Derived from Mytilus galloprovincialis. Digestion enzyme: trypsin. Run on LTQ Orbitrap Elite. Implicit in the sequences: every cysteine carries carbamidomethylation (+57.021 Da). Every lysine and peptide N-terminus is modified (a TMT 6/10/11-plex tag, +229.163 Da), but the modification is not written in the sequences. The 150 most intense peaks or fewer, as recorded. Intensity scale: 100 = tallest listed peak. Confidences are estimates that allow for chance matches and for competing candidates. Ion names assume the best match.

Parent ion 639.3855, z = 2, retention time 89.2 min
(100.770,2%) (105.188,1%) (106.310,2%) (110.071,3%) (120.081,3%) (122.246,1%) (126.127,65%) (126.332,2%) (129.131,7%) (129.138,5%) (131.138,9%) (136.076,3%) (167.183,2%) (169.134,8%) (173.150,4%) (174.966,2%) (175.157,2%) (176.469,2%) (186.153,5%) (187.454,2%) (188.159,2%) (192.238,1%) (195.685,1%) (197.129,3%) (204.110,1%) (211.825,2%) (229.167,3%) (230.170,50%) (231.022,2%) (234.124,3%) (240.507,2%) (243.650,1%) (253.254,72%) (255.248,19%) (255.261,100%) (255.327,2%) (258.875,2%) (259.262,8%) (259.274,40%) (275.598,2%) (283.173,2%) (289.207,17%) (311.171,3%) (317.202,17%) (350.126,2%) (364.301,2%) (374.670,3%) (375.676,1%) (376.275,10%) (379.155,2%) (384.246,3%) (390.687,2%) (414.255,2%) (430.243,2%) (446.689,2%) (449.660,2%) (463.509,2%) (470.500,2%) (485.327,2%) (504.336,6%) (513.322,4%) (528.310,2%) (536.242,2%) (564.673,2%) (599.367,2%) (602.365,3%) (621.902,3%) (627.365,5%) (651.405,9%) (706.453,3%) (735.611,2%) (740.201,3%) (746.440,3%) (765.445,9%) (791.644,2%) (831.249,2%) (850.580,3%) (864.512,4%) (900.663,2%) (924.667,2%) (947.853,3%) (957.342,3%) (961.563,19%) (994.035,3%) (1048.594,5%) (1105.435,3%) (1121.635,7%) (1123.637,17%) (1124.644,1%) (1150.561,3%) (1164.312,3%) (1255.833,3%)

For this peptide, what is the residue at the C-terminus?
That is lysine (K).

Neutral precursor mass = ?
That works out to 1276.756 Da: (m/z − 1.00728) × 2.

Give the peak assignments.
y1 = 376.275, y2 = 504.336, y3 = 651.405, y4 = 765.445, y5 = 864.512, y6 = 961.563, b1 = 317.202, b2 = 414.255, b3 = 513.322, b4 = 627.365, a1 = 289.207, a3 = 485.327, a4 = 599.367, Imm-F = 120.081, intact tag = 230.170, tag reporter = 126.127, tag reporter = 129.131, tag reporter = 129.138, tag reporter = 131.138

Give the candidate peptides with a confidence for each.
SPVNFQK
Conf.: confident
Also possible: nothing close

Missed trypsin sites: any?
No missed cleavages.

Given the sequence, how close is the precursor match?
That is an error of +1.5 ppm, since the calculated m/z is 639.3845.

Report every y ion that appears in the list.
y1, y2, y3, y4, y5 and y6.

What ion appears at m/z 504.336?
Peak m/z 504.336 -> y2: the last 2 residues (QK), charge 1+.